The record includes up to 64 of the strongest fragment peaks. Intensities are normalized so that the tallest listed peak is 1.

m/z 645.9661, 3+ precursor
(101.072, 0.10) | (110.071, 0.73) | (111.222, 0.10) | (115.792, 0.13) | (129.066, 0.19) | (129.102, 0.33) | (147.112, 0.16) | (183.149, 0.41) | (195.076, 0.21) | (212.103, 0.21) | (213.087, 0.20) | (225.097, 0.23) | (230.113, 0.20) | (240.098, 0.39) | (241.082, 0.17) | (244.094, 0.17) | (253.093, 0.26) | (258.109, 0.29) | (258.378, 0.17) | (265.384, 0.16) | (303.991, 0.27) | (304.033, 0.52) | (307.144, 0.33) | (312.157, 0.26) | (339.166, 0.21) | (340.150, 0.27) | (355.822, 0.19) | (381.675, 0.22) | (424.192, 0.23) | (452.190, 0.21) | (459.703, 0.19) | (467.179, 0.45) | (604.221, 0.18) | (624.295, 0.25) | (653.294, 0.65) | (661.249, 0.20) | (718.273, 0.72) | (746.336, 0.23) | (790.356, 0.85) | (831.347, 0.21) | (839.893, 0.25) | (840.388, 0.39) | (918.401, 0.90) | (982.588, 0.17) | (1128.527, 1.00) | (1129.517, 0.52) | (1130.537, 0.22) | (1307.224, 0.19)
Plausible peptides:
#1 QEVAQDHPISLGGHC(cam)C(cam)K | 0.99
Calculated monoisotopic mass: 1934.8727 Da; Mass error: +1.9 ppm; Intensity explained: 70%; Bond coverage: 11 of 16; Protein match: 4Fe-4S Mo/W bis-MGD-type domain-containing protein (HCBAA847_0623, A0AAI8MLF7); Species: Helicobacter cinaedi
Ions assigned:
(101.072, 0.10) "a1" | (110.071, 0.73) "imm H" | (111.222, 0.10) "?" | (115.792, 0.13) "?" | (129.066, 0.19) "?" | (129.102, 0.33) "y1-18" | (147.112, 0.16) "y1" | (183.149, 0.41) "?" | (195.076, 0.21) "?" | (212.103, 0.21) "?" | (213.087, 0.20) "?" | (225.097, 0.23) "int DH-28" | (230.113, 0.20) "a2" | (240.098, 0.39) "b2-18" | (241.082, 0.17) "b2-17" | (244.094, 0.17) "int QD" | (253.093, 0.26) "int DH" | (258.109, 0.29) "b2" | (258.378, 0.17) "?" | (265.384, 0.16) "?" | (303.991, 0.27) "?" | (304.033, 0.52) "?" | (307.144, 0.33) "y2" | (312.157, 0.26) "?" | (339.166, 0.21) "b3-18" | (340.150, 0.27) "b3-17" | (355.822, 0.19) "?" | (381.675, 0.22) "?" | (424.192, 0.23) "?" | (452.190, 0.21) "int AQDH" | (459.703, 0.19) "y8^2" | (467.179, 0.45) "y3" | (604.221, 0.18) "y4" | (624.295, 0.25) "y11-18^2" | (653.294, 0.65) "b6-18" | (661.249, 0.20) "y5" | (718.273, 0.72) "y6" | (746.336, 0.23) "y13-17^2" | (790.356, 0.85) "y14^2" | (831.347, 0.21) "y7" | (839.893, 0.25) "y15^2" | (840.388, 0.39) "y15^2 isotope" | (918.401, 0.90) "y8" | (982.588, 0.17) "?" | (1128.527, 1.00) "y10" | (1129.517, 0.52) "?" | (1130.537, 0.22) "?" | (1307.224, 0.19) "?"

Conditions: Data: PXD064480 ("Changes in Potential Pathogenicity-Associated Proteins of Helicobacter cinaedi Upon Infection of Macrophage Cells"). Organism of origin: Helicobacter cinaedi CCUG 18818 = ATCC BAA-847. Experimental condition: strain: ATCC BAA-847. The digestion used trypsin. Acquisition was done on Q Exactive HF.